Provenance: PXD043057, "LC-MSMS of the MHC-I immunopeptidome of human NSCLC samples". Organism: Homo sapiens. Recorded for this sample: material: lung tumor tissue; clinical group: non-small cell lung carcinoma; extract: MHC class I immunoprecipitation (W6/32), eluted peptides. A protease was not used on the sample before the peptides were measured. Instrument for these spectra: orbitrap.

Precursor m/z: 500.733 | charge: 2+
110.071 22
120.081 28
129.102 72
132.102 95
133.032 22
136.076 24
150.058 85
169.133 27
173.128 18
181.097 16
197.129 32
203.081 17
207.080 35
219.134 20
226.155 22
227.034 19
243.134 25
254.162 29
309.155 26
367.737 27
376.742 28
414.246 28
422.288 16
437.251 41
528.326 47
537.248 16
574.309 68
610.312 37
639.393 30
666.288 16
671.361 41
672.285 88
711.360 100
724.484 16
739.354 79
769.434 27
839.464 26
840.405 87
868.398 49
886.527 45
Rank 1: KPPNPMEGM
Estimated probability: 90%
Molecular formula: C42H69N11O13S2 | Theoretical neutral mass: 999.4518 Da | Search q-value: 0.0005 | From protein: Chaperone Ric-8A (RIC8A, Q9NPQ8) | Position in protein: 463-471 | Neutral mass: 999.451 Da | Residues the ladder does not order: K1-P2, P3-N4, P5-E7
Fragment ions: 150.058 y(1), 207.080 y(2), 226.155 b(2), 437.251 b(4)